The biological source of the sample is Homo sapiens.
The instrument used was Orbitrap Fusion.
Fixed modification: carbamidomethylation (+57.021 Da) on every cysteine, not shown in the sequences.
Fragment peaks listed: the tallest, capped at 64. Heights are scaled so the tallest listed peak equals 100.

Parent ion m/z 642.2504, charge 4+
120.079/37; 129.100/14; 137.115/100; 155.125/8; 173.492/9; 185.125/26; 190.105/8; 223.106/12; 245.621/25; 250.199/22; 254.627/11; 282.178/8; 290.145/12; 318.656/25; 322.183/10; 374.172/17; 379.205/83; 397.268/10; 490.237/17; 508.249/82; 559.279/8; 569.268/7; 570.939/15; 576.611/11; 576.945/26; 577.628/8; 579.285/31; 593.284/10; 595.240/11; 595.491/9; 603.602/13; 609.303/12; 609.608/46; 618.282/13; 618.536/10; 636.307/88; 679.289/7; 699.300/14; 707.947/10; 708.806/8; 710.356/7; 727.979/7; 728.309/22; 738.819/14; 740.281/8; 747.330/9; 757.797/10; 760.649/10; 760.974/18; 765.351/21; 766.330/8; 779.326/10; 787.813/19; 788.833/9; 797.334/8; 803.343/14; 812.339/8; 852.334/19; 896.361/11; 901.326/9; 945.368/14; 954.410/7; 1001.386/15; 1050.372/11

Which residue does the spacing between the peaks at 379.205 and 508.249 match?
The gap amounts to 129.044; the matching residue is glutamate (E) at residue mass 129.043.

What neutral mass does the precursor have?
2564.972 Da; that is (m/z − 1.00728) times 4.

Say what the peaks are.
{"120.079": "imm(F)", "185.125": "y1", "190.105": "y3++", "245.621": "y4-H2O++", "250.199": "b2", "254.627": "y4++", "290.145": "y5++", "318.656": "y6++", "322.183": "y2", "374.172": "y7-H2O++", "379.205": "y3", "397.268": "b3", "490.237": "y4-H2O", "508.249": "y4", "579.285": "y5", "636.307": "y6", "679.289": "b5", "708.806": "y13-H3PO4++", "710.356": "b6-H3PO4", "747.330": "y7-H2O", "757.797": "y13++", "765.351": "y7", "787.813": "b13-H3PO4++", "852.334": "b14-H3PO4++", "901.326": "b14++", "945.368": "b16-H3PO4++", "954.410": "b8-H3PO4"}

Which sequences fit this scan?
LK(+8)FS(ph)DEEDGR(+10)DS(ph)DEEGAEGHR(+10)
Certainty: 98%
Competing matches: none

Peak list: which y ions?
y1, y2, y3, y4, y5, y6, y7 and y13.

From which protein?
Protein PRRC2A (PRRC2A, P48634), residues 339 to 359.

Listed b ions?
b2, b3, b5 and b14.